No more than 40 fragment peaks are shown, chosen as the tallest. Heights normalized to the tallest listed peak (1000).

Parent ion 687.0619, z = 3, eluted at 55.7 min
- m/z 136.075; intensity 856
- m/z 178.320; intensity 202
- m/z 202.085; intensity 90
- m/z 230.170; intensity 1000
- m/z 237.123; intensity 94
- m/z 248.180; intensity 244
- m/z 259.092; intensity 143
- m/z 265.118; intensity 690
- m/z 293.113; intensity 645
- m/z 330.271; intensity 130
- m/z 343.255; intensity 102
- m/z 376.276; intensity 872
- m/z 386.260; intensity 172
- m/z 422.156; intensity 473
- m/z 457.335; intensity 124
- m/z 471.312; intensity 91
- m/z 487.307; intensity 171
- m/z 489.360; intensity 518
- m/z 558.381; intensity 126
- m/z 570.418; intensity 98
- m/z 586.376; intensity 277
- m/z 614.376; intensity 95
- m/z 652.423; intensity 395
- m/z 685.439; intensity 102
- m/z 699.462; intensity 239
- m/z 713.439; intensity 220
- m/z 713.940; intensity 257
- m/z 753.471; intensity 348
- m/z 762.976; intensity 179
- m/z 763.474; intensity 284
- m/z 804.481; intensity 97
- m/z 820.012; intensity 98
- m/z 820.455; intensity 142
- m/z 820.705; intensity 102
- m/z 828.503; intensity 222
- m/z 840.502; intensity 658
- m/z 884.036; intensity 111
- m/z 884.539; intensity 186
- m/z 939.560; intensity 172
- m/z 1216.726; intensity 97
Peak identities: 376.276 [y(1)+ +K[TMT6plex]], 489.360 [y(2)+ +I], 652.423 [y(3)+ +Y], 753.471 [y(4)+ +T], 840.502 [y(5)+ +S], 713.439 [y(8)++ +K[TMT6plex]EV], 762.976 [y(9)++ +V], 884.036 [y(11)++ +EI], 293.113 [b(2)+ +YE], 422.156 [b(3)+ +E], 265.118 [a(2)+], 259.092 [int EE], 457.335 [int VK[TMT6plex]], 487.307 [int K[TMT6plex]E], 570.418 [int IVK[TMT6plex]], 586.376 [int VK[TMT6plex]E], 699.462 [int EIVK[TMT6plex]], 136.075 [imm(Y)], 230.170 [intact tag], 713.940 [y(8)++ iso1], 763.474 [y(9)++ iso1], 884.539 [y(11)++ iso1]
Best match: YEEIVK[TMT6plex]EVSTYIK[TMT6plex] - 99%
Mass error: -0.8 ppm
Bond coverage: 9 of 12

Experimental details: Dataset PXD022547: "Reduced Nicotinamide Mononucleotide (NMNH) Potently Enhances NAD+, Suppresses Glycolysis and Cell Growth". Sample origin: Homo sapiens. Experimental condition: material: cultured cells. The digest was prepared with trypsin. MS instrument: Orbitrap Fusion Lumos | fragmentation: HCD.